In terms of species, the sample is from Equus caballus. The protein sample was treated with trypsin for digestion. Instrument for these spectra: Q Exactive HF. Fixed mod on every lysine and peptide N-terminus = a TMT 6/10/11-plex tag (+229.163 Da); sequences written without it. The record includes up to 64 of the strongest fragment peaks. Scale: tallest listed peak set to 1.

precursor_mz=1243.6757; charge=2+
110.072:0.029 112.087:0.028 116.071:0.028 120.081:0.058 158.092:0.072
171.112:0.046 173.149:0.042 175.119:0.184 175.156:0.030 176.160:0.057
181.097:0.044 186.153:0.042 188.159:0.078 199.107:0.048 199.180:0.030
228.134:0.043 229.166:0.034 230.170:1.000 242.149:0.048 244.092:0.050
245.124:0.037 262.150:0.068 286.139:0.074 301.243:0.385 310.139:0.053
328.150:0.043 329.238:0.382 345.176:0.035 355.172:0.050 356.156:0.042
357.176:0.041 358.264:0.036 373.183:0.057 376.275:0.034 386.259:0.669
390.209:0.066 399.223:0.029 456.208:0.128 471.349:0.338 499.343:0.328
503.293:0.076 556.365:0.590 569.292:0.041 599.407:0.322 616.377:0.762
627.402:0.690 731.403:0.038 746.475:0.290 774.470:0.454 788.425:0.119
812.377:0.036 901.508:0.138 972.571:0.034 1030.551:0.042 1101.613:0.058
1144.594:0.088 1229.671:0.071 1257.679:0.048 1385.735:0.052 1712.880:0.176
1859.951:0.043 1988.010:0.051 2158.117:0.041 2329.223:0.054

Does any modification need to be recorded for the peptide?
Nope.

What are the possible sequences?
VGIGAFPTEQINEIGDLLQSR
Conf.: almost certain, 99%

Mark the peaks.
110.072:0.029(unassigned) 112.087:0.028(imm(R-NH3)) 116.071:0.028(unassigned) 120.081:0.058(imm(F)) 158.092:0.072(y1-NH3)
171.112:0.046(int(GI)) 173.149:0.042(unassigned) 175.119:0.184(y1) 175.156:0.030(unassigned) 176.160:0.057(unassigned)
181.097:0.044(int(PT-H2O)) 186.153:0.042(unassigned) 188.159:0.078(unassigned) 199.107:0.048(int(PT)) 199.180:0.030(unassigned)
228.134:0.043(int(IN)) 229.166:0.034(unassigned) 230.170:1.000(cleaved tag) 242.149:0.048(int(QI)) 244.092:0.050(int(NE))
245.124:0.037(y2-NH3) 262.150:0.068(y2) 286.139:0.074(int(IGD)) 301.243:0.385(a1) 310.139:0.053(int(PTE-H2O))
328.150:0.043(int(PTE)) 329.238:0.382(b1) 345.176:0.035(unassigned) 355.172:0.050(unassigned) 356.156:0.042(unassigned)
357.176:0.041(int(INE)) 358.264:0.036(a2) 373.183:0.057(y3-NH3) 376.275:0.034(unassigned) 386.259:0.669(b2)
390.209:0.066(y3) 399.223:0.029(int(IGDL)) 456.208:0.128(int(PTEQ)) 471.349:0.338(a3) 499.343:0.328(b3)
503.293:0.076(y4) 556.365:0.590(b4) 569.292:0.041(int(PTEQI)) 599.407:0.322(a5) 616.377:0.762(y5)
627.402:0.690(b5) 731.403:0.038(y6) 746.475:0.290(a6) 774.470:0.454(b6) 788.425:0.119(y7)
812.377:0.036(unassigned) 901.508:0.138(y8) 972.571:0.034(b8) 1030.551:0.042(y9) 1101.613:0.058(b9)
1144.594:0.088(y10) 1229.671:0.071(b10) 1257.679:0.048(y11) 1385.735:0.052(y12) 1712.880:0.176(y15)
1859.951:0.043(y16) 1988.010:0.051(y18) 2158.117:0.041(y20) 2329.223:0.054(unassigned)

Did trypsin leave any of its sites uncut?
The peptide contains none.

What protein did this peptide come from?
Adenylosuccinate synthetase isozyme 1 (ADSS1, A0A3Q2GSI4), residues 327 to 347.

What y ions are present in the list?
y1, y2, y3, y4, y5, y6, y7, y8, y9, y10, y11, y12, y15, y16, y18 and y20.

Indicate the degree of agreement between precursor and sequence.
The mass error is -0.4 ppm, as the calculated m/z is 1243.6762.